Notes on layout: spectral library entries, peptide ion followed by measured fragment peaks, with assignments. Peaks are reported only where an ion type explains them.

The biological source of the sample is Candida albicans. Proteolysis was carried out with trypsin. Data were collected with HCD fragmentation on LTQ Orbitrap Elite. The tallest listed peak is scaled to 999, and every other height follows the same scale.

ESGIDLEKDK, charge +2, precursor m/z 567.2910
102.0558 = 256 "a1",
129.1030 = 763 "y1-H2O",
130.0870 = 239 "y1-NH3",
143.1186 = 628 "GI-CO internal",
147.1135 = 367 "y1",
171.1135 = 108 "GI internal",
189.0879 = 339 "a2",
199.0723 = 274 "b2-H2O",
201.1243 = 165 "ID-CO internal",
217.0828 = 125 "b2",
229.1193 = 174 "ID internal",
240.1354 = 499 "EK-H2O internal",
244.1299 = 108 "y2-H2O",
256.0939 = 158 "b3-H2O",
258.1458 = 107 "EK internal",
262.1410 = 385 "y2",
274.1043 = 203 "b3",
286.1410 = 192 "GID internal",
358.1625 = 84 "DLE internal",
369.1787 = 137 "b4-H2O",
372.2263 = 92 "y3-H2O",
373.1728 = 131 "EKD internal",
374.2037 = 64 "y6²⁺",
390.2366 = 390 "y3",
430.7411 = 58 "y7²⁺",
459.2533 = 105 "y8²⁺",
484.2054 = 193 "b5-H2O",
486.2606 = 102 "DLEK internal",
501.2694 = 130 "y4-H2O",
502.7691 = 158 "y9²⁺",
519.2802 = 299 "y4",
558.2853 = 335 "prec-H2O²⁺",
632.3645 = 374 "y5",
729.3815 = 118 "y6-H2O",
747.3918 = 999 "y6",
860.4788 = 89 "y7",
917.4976 = 285 "y8",
1004.5316 = 85 "y9"
Probability correct: 99%

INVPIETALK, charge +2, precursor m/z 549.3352
102.0559 = 95 "imm(E)",
129.1032 = 291 "y1-H2O",
130.0872 = 187 "y1-NH3",
147.1137 = 331 "y1",
200.1405 = 122 "a2",
211.1091 = 178 "b2-NH3",
228.1356 = 999 "b2",
260.1987 = 99 "y2",
340.1887 = 118 "PIE internal",
386.2365 = 95 "y7²⁺",
432.2853 = 96 "y4",
441.2372 = 58 "PIET internal",
512.2742 = 117 "PIETA internal",
561.3269 = 75 "y5",
625.3629 = 52 "PIETAL internal",
674.4146 = 66 "y6",
771.4656 = 465 "y7",
870.5352 = 70 "y8"
Probability correct: 99%

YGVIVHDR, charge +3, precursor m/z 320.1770
110.0722 = 185 "imm(H)",
112.0878 = 25 "imm(R-NH3)",
129.1031 = 346 "GV-CO internal",
136.0765 = 999 "imm(Y)",
157.0981 = 62 "GV internal",
158.0928 = 36 "y1-NH3",
175.1200 = 328 "y1",
185.1659 = 85 "VI-CO internal",
193.0980 = 18 "a2",
213.1611 = 25 "VI internal",
214.1072 = 105 "y3²⁺",
221.0930 = 20 "b2",
237.1382 = 31 "VH internal",
253.0943 = 31 "HD internal",
263.6417 = 50 "y4²⁺",
270.1824 = 42 "GVI internal",
273.1205 = 15 "y2-NH3",
290.1473 = 66 "y2",
350.2200 = 14 "IVH internal",
410.1796 = 39 "y3-NH3",
427.2072 = 235 "y3",
509.2498 = 24 "y4-NH3",
526.2762 = 255 "y4",
639.3610 = 148 "y5"
Probability correct: 99%